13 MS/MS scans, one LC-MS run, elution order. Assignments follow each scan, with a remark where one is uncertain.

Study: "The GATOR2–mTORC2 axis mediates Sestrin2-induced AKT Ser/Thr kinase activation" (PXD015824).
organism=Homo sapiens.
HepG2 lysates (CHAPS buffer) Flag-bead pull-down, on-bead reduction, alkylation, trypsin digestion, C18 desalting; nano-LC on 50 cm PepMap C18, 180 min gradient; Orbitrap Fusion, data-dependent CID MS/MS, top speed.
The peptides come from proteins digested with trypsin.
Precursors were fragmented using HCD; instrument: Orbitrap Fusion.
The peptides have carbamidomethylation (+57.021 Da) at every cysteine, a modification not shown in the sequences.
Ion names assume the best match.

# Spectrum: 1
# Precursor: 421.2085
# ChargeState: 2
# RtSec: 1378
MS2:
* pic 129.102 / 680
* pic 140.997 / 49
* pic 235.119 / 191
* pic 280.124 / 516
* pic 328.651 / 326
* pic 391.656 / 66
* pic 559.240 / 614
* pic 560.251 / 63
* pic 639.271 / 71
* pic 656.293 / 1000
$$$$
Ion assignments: 559.24 -> y4 | 280.12 -> y4^2+ | 656.29 -> y5 +P | 328.65 -> y5^2+ | 639.27 -> y5-NH3 | 235.12 -> int. PH
Interpretation: GKPHCSR
Estimated confidence: 0.90
Elemental formula: C33H56N14O10S; Calculated monoisotopic mass: 840.4025 Da; Precursor error: -0.0 ppm; Cleavages seen: 2 of 6

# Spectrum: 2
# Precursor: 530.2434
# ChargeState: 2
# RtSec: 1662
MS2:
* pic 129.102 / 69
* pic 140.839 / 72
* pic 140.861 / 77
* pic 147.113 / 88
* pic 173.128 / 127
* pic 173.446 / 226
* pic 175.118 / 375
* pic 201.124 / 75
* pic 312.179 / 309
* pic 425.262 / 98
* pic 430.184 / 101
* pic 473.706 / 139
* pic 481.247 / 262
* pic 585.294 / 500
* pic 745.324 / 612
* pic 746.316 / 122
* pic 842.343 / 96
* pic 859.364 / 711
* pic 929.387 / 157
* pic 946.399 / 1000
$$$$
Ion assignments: 175.12 -> y1 +R | 312.18 -> y2 +H | 425.26 -> y3 +I | 585.29 -> y4 +C | 745.32 -> y5 +C | 859.36 -> y6 +N | 430.18 -> y6^2+ | 946.40 -> y7 +S | 473.71 -> y7^2+ | 201.12 -> b2 +IS | 842.34 -> y6-NH3 | 929.39 -> y7-NH3 | 173.13 -> a2
Interpretation: ISNCCIHR
Estimated confidence: 0.99
Elemental formula: C41H70N16O13S2; Calculated monoisotopic mass: 1058.4750 Da; Precursor error: -2.6 ppm; Cleavages seen: 7 of 7

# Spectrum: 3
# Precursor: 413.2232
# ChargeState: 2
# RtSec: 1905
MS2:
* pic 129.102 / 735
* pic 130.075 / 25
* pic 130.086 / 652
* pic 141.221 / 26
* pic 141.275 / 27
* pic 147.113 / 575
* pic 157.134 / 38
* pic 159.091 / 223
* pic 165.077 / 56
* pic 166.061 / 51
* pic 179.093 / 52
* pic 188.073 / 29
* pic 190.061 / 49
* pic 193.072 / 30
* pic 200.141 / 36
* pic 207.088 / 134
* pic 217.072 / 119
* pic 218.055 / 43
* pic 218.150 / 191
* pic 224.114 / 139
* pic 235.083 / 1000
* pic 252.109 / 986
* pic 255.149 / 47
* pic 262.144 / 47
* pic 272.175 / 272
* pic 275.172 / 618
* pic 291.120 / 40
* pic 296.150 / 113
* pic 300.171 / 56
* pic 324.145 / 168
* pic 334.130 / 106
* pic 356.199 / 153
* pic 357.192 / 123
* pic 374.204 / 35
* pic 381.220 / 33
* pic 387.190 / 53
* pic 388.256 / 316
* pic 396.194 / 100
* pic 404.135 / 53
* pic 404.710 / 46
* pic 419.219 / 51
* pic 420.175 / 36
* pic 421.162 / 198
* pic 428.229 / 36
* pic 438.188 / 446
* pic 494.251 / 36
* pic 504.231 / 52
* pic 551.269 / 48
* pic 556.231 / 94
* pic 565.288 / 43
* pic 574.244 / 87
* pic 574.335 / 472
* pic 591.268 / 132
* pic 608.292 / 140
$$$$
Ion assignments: 147.11 -> y1 +K | 218.15 -> y2 +A | 275.17 -> y3 +G | 388.26 -> y4 +I | 574.34 -> y5 +W | 356.20 -> y6^2+ +H | 252.11 -> b2 +NH | 438.19 -> b3 +W | 551.27 -> b4 +I | 608.29 -> b5 +G | 129.10 -> y1-H2O | 130.09 -> y1-NH3 | 200.14 -> y2-H2O | 235.08 -> b2-NH3 | 420.18 -> b3-H2O | 421.16 -> b3-NH3 | 591.27 -> b5-NH3 | 224.11 -> a2 | 404.71 -> precursor-NH3^2+ | 272.18 -> int. WI-CO | 296.15 -> int. HW-CO | 300.17 -> int. WI | 324.15 -> int. HW | 357.19 -> int. WIG | 428.23 -> int. WIGA | 494.25 -> int. HWIG | 159.09 -> imm W
Interpretation: NHWIGAK
Estimated confidence: 0.99
Elemental formula: C38H56N12O9; Calculated monoisotopic mass: 824.4293 Da; Precursor error: +3.1 ppm; Cleavages seen: 6 of 6

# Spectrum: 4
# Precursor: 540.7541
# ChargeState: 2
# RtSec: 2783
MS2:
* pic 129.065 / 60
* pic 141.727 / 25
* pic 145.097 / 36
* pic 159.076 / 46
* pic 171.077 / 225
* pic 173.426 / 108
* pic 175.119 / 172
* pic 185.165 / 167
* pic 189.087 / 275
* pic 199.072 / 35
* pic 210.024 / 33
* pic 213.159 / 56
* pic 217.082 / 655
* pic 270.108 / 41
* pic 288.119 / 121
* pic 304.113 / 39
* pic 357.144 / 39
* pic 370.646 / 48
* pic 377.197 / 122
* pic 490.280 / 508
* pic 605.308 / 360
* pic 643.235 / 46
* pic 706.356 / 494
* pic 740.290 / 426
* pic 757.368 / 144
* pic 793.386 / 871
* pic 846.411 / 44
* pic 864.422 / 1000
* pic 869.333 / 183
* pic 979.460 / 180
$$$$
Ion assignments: 175.12 -> y1 +R | 377.20 -> y3 +AM | 490.28 -> y4 +L | 605.31 -> y5 +D | 706.36 -> y6 +T | 793.39 -> y7 +S | 864.42 -> y8 +A | 217.08 -> b2 +TD | 288.12 -> b3 +A | 846.41 -> y8-H2O | 199.07 -> b2-H2O | 270.11 -> b3-H2O | 357.14 -> b4-H2O | 189.09 -> a2 | 159.08 -> int. AS | 304.11 -> int. STD
Interpretation: TDASTDLAMR
Estimated confidence: 0.99
Elemental formula: C42H73N13O18S; Calculated monoisotopic mass: 1079.4917 Da; Precursor error: +1.8 ppm; Cleavages seen: 7 of 9

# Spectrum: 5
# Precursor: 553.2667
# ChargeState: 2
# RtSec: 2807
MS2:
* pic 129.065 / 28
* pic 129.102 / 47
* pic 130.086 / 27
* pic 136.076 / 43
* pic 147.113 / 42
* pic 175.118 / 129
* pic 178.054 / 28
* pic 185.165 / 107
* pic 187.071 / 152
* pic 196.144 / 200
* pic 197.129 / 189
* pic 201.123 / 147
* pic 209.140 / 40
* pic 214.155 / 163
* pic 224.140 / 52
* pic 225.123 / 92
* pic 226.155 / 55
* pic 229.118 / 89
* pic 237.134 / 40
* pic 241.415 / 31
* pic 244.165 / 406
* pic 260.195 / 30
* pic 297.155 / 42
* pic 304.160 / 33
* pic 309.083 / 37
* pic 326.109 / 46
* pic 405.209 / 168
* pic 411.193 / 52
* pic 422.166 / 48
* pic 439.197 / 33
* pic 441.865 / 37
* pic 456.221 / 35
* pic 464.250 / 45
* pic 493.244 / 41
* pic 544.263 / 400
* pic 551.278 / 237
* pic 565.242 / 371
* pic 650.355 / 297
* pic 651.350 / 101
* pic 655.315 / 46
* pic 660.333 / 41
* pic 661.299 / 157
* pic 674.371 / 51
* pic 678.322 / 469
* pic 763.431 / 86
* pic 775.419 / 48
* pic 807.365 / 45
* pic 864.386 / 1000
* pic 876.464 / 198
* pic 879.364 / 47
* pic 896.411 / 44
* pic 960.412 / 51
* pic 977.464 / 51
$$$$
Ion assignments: 175.12 -> y1 +R | 304.16 -> y2 +E | 405.21 -> y3 +T | 565.24 -> y4 +C | 678.32 -> y5 +L | 807.37 -> y6 +E | 864.39 -> y7 +G | 977.46 -> y8 +L | 661.30 -> y5-NH3 | 224.14 -> b2-H2O | 225.12 -> b2-NH3 | 411.19 -> b4-NH3 | 214.16 -> a2 | 544.26 -> precursor-H2O^2+ | 187.07 -> int. GE
Interpretation: QLGELCTER
Estimated confidence: 0.99
Elemental formula: C44H76N14O17S; Calculated monoisotopic mass: 1104.5234 Da; Precursor error: -4.1 ppm; Cleavages seen: 8 of 8

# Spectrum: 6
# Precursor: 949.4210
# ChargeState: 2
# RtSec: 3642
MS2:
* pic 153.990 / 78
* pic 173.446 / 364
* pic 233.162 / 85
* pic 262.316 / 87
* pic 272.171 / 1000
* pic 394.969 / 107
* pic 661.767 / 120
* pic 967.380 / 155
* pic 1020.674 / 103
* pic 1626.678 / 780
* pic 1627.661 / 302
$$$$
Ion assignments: 272.17 -> y2 +PR | 1626.68 -> b14
Interpretation: SPSDSAAYFCIYTYPR
Estimated confidence: 0.60

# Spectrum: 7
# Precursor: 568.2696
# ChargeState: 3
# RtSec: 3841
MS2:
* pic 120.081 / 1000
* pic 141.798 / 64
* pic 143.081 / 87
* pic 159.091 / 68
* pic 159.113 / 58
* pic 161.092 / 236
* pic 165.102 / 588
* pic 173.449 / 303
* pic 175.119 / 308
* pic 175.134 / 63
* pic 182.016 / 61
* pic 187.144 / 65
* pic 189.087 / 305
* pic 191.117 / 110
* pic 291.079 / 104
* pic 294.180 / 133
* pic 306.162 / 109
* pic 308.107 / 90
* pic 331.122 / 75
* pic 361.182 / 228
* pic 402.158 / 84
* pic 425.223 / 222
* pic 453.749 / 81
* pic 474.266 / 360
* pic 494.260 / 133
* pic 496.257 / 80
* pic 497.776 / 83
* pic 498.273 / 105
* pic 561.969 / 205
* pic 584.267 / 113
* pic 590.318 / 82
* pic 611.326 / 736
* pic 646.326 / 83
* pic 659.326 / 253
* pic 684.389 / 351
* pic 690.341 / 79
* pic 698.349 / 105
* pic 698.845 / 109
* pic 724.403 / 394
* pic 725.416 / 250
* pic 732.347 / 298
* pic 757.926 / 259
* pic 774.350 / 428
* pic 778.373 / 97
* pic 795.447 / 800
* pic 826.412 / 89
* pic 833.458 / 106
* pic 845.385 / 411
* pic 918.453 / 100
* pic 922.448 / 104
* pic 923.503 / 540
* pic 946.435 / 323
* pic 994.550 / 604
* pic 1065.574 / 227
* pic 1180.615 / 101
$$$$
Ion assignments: 175.12 -> y1 +R | 361.18 -> y3 +GE | 474.27 -> y4 +L | 611.33 -> y5 +H | 306.16 -> y5^2+ | 724.40 -> y6 +L | 795.45 -> y7 +A | 923.50 -> y8 +Q | 994.55 -> y9 +A | 497.78 -> y9^2+ | 1065.57 -> y10 +A | 590.32 -> y11^2+ +N | 698.35 -> y13^2+ +SE | 778.37 -> y14^2+ +C | 308.11 -> b2 +FC | 453.75 -> y8-NH3^2+ | 646.33 -> y12-NH3^2+ | 143.08 -> int. AA | 331.12 -> int. SEN | 402.16 -> int. SENA | 120.08 -> imm F | 698.85 -> y13^2+ iso1
Interpretation: FCSENAAQALHLGER
Estimated confidence: 0.99
Elemental formula: C71H111N23O24S; Calculated monoisotopic mass: 1701.7893 Da; Precursor error: -1.4 ppm; Cleavages seen: 12 of 14
Probable co-eluting peptide: TSTADYAMFK [z=2] - 189.09 -> b2 | 294.18 -> y2 | 425.22 -> y3 | 496.26 -> y4 | 774.35 -> y6 | 845.39 -> y7 | 946.44 -> y8

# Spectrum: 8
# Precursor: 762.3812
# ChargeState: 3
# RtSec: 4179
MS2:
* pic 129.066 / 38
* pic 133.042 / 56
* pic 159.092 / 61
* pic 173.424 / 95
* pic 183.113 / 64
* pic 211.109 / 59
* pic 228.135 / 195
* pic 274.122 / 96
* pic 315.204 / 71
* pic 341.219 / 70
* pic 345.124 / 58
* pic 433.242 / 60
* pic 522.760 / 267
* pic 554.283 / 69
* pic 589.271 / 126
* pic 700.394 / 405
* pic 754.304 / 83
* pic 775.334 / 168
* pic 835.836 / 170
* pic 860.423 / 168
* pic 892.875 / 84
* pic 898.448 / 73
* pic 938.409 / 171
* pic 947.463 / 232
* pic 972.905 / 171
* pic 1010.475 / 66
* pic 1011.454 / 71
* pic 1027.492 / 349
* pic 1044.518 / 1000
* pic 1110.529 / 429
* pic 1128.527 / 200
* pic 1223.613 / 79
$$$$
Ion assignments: 433.24 -> y4 | 700.39 -> y7 +PAV | 860.42 -> y8 +C | 947.46 -> y9 +S | 1044.52 -> y10 +P | 522.76 -> y10^2+ | 554.28 -> b5 | 898.45 -> b9 | 1027.49 -> b10 +E | 1128.53 -> b11 +T | 1110.53 -> b11-H2O | 1223.61 -> b12-H2O | 345.12 -> int. PSC | 133.04 -> imm C(cam)
Interpretation: VSMVHGSSLETLPSCPAVTGQK
Estimated confidence: 0.90
Elemental formula: C96H161N27O33S2; Calculated monoisotopic mass: 2284.1192 Da; Precursor error: +1.1 ppm; Cleavages seen: 9 of 21

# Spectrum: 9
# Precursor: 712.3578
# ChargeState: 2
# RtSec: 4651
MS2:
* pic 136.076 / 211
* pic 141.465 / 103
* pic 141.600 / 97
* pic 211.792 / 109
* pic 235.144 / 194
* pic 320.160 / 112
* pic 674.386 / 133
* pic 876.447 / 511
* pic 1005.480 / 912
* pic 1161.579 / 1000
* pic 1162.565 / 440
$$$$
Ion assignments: 674.39 -> y6 | 876.45 -> y8 +SD | 1005.48 -> y9 +E | 1161.58 -> y11 +GV | 320.16 -> b3 +VYG | 235.14 -> a2 | 136.08 -> imm Y
Interpretation: VYGVESDLSEVAR
Estimated confidence: 0.90
Elemental formula: C61H98N16O23; Calculated monoisotopic mass: 1422.6991 Da; Precursor error: +1.4 ppm; Cleavages seen: 5 of 12

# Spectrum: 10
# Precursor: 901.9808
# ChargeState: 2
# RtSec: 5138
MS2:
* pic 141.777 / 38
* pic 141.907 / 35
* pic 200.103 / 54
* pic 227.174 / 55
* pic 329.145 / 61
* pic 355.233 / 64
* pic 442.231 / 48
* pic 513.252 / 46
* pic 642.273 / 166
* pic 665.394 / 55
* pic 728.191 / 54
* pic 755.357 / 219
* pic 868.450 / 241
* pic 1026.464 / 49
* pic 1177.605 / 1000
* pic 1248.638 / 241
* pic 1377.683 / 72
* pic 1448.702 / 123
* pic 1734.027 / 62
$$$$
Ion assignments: 665.39 -> y5 | 1177.61 -> y11 | 1248.64 -> y12 +A | 1377.68 -> y13 +E | 1448.70 -> y14 +A | 227.17 -> b2 +IL | 355.23 -> b3 +Q | 200.10 -> int. QA | 329.15 -> int. QAE | 442.23 -> int. LQAE
Interpretation: ILQAEAPGASAEEIIYK
Estimated confidence: 0.90
Elemental formula: C81H131N19O27; Calculated monoisotopic mass: 1801.9462 Da; Precursor error: +0.5 ppm; Cleavages seen: 6 of 16

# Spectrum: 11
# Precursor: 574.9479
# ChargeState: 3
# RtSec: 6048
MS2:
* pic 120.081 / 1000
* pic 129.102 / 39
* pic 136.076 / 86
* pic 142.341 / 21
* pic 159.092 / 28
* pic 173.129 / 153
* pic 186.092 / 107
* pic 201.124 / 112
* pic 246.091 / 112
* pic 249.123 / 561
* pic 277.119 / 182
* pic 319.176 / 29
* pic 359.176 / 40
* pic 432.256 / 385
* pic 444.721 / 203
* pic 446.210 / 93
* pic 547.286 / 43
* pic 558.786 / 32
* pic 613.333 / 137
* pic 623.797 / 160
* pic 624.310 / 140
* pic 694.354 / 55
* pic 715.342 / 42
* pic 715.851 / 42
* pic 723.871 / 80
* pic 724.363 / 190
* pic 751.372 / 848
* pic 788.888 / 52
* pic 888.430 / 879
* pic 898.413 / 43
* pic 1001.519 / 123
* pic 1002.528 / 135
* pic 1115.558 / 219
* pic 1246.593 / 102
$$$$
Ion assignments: 319.18 -> y3 +GSR | 432.26 -> y4 +L | 547.29 -> y5 +D | 694.35 -> y6 +F | 751.37 -> y7 +G | 888.43 -> y8 +H | 444.72 -> y8^2+ | 1001.52 -> y9 +I | 1115.56 -> y10 +N | 1246.59 -> y11 +M | 623.80 -> y11^2+ | 723.87 -> y13^2+ +SL | 277.12 -> b2 +FE | 715.34 -> y13-NH3^2+ | 249.12 -> a2 | 173.13 -> int. SL-CO | 201.12 -> int. SL | 246.09 -> int. MN | 359.18 -> int. LMN | 446.21 -> int. SLMN | 120.08 -> imm F | 1002.53 -> y9 iso1
Interpretation: FESLMNIHGFDLGSR
Estimated confidence: 0.99
Elemental formula: C76H115N21O23S; Calculated monoisotopic mass: 1721.8195 Da; Precursor error: +1.4 ppm; Cleavages seen: 10 of 14

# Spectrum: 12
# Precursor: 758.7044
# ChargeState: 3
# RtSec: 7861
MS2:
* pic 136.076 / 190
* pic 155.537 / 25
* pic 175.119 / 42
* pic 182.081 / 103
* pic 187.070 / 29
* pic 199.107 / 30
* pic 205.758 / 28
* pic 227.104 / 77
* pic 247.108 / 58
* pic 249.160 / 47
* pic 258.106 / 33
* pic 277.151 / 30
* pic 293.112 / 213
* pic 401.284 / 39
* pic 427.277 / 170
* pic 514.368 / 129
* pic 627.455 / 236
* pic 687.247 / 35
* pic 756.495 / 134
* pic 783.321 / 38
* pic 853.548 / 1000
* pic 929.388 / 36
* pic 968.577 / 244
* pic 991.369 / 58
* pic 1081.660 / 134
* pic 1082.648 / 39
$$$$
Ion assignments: 175.12 -> y1 +R | 401.28 -> y3 +LL | 514.37 -> y4 +L | 627.46 -> y5 +L | 756.50 -> y6 +E | 853.55 -> y7 +P | 427.28 -> y7^2+ | 968.58 -> y8 +D | 1081.66 -> y9 +L | 187.07 -> b2 +GE | 258.11 -> b3 +A | 991.37 -> b9 | 199.11 -> int. PE-CO | 227.10 -> int. PE
Interpretation: GEASEDLCEMALDPELLLLR
Estimated confidence: 0.99
Elemental formula: C96H160N24O35S2; Calculated monoisotopic mass: 2273.0919 Da; Precursor error: -0.2 ppm; Cleavages seen: 11 of 19

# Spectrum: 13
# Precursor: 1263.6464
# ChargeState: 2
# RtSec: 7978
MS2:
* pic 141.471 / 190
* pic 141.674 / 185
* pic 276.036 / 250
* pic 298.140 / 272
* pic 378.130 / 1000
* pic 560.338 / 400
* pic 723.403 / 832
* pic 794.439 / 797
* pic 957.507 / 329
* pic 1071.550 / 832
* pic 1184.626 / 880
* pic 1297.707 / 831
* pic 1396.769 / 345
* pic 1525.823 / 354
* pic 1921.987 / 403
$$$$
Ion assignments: 560.34 -> y5 | 723.40 -> y6 +Y | 794.44 -> y7 +A | 957.51 -> y8 +Y | 1071.55 -> y9 +N | 1184.63 -> y10 +L | 1297.71 -> y11 +L | 1396.77 -> y12 +V | 1525.82 -> y13 +E | 378.13 -> b3 +FDD | 298.14 -> int. PEA
Interpretation: FDDLNPEAVEVLLNYAYTAQLK
Estimated confidence: 0.90
Elemental formula: C116H176N26O37; Calculated monoisotopic mass: 2525.2690 Da; Precursor error: +3.7 ppm; Cleavages seen: 10 of 21